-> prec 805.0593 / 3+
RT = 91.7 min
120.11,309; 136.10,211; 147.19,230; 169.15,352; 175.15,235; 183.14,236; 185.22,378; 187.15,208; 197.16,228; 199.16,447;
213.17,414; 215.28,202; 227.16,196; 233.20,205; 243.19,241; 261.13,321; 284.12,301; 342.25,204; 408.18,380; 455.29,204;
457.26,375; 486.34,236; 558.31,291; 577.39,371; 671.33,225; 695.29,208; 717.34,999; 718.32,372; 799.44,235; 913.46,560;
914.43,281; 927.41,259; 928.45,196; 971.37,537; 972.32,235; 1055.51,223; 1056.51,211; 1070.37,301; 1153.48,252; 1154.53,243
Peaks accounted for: 120.11: imm(F), 136.10: imm(Y), 147.19: y(1), 199.16: a(2), 227.16: b(2), 342.25: b(3), 457.26: y(3), 486.34: b(8)(2+), 577.39: b(10)-H2O(2+), 695.29: b(6), 717.34: y(5), 718.32: y(5) iso1, 913.46: y(7), 914.43: y(7) iso1, 971.37: b(8), 972.32: b(8) iso1, 1070.37: b(9), 1153.48: b(10)-H2O
Top candidate: (ac)-ALDDHTFEVTLSEPVPYFYK
Match confidence: medium, 70%
Measured neutral mass: 2412.156 Da

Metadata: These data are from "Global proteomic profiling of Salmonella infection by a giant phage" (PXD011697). Species: Salmonella phage SPN3US. The sample: material: cells; medium: M9CA medium with glucose. Protein cleavage by trypsin. MS used: Orbitrap Fusion Lumos. The fragment scans are low resolution (about ±0.5 m/z).